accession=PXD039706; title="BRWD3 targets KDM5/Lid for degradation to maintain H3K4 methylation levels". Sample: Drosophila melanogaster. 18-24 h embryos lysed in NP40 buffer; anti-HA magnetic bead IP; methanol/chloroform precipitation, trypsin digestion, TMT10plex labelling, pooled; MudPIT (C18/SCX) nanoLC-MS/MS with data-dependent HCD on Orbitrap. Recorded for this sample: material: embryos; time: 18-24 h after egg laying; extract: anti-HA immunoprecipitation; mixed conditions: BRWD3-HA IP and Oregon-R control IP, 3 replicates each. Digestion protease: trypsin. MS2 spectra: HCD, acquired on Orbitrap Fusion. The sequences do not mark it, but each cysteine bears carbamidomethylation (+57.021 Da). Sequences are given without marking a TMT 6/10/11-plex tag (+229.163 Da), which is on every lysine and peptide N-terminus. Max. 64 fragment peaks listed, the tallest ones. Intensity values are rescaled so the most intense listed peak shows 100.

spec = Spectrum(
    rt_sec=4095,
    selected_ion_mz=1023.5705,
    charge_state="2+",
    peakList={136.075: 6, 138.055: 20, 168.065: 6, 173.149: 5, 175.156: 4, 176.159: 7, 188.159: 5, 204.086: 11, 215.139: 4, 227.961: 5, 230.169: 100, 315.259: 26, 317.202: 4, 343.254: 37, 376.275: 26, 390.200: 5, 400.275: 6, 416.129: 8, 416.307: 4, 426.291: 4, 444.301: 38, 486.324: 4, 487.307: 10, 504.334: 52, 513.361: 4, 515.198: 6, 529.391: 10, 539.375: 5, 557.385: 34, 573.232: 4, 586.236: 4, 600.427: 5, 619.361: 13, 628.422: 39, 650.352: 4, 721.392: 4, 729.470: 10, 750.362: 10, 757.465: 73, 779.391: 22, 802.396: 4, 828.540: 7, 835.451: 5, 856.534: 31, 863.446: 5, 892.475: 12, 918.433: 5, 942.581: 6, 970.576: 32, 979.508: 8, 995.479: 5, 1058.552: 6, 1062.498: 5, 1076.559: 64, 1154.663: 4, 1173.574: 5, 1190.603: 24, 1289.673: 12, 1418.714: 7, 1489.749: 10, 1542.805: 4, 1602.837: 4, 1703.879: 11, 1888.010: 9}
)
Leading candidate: ITLAEVNPSLCDQK [firm]
Modifications: only the fixed ones | Theoretical neutral mass: 2045.1233 Da | Precursor mass error: +1.6 ppm | Bonds covered: 13 of 13 | Observed mass: 2045.126 Da | Order not fixed by the main ion series: none
Peaks accounted for: 215.139 = int TL, 230.169 = intact tag, 315.259 = a1, 343.254 = b1, 376.275 = y1, 416.307 = a2, 426.291 = b2-H2O, 444.301 = b2, 486.324 = y2-H2O, 487.307 = y2-NH3, 504.334 = y2, 529.391 = a3, 539.375 = b3-H2O, 557.385 = b3, 573.232 = int PSLCD, 600.427 = a4, 619.361 = y3, 628.422 = b4, 729.470 = a5, 757.465 = b5, 779.391 = y4, 828.540 = a6, 856.534 = b6, 892.475 = y5, 942.581 = a7, 970.576 = b7, 979.508 = y6, 1058.552 = y7-H2O, 1076.559 = y7, 1154.663 = b9, 1173.574 = y8-NH3, 1190.603 = y8, 1289.673 = y9, 1418.714 = y10, 1489.749 = y11, 1542.805 = b12, 1602.837 = y12, 1703.879 = y13